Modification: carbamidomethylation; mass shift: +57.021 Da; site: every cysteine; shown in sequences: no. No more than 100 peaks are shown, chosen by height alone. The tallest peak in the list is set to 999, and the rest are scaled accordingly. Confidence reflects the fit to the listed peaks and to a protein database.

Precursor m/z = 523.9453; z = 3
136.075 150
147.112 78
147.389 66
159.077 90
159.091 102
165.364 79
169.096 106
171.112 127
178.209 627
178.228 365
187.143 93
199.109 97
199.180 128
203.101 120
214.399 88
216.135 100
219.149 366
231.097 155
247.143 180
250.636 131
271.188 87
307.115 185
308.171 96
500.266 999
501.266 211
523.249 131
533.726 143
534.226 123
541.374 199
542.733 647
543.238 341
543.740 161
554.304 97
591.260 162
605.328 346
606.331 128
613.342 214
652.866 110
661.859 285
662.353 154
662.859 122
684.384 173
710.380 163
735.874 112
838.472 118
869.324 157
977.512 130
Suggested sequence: VFNPEGK(gg)ALPPMR
Estimated confidence: 0.99
Modifications: a diglycine remnant of ubiquitin on K7 | Formula: C70H112N20O19S | Theoretical neutral mass: 1568.8133 Da | Bonds covered: 6 of 12 | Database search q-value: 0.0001 | Protein match: General transcription factor 3C polypeptide 4 (GTF3C4, Q9UKN8) | Position in protein: 150-162 | Organism: Homo sapiens
Peak identities:
ion	m/z
a2+	219.149
b2+	247.143
y4++	250.636
y4+	500.266
y4+ iso1	501.266
y10++	605.328
y5+	613.342
y11++	662.353
y11++ iso1	662.859
y6+	684.384
PEGK(gg)AL internal	710.380
y12++	735.874

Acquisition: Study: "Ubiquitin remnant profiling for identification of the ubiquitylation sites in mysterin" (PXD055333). The specimen is from Homo sapiens. Conditions of this sample: strain: HEK293T; material: cells; genotype: mysterin RING finger and RZ finger mutant (H4014N/H4509A) overexpression; extract: K-ε-GG ubiquitin remnant peptide enrichment. The digestion used trypsin. Spectra were acquired by HCD fragmentation; the instrument was Orbitrap Fusion Lumos.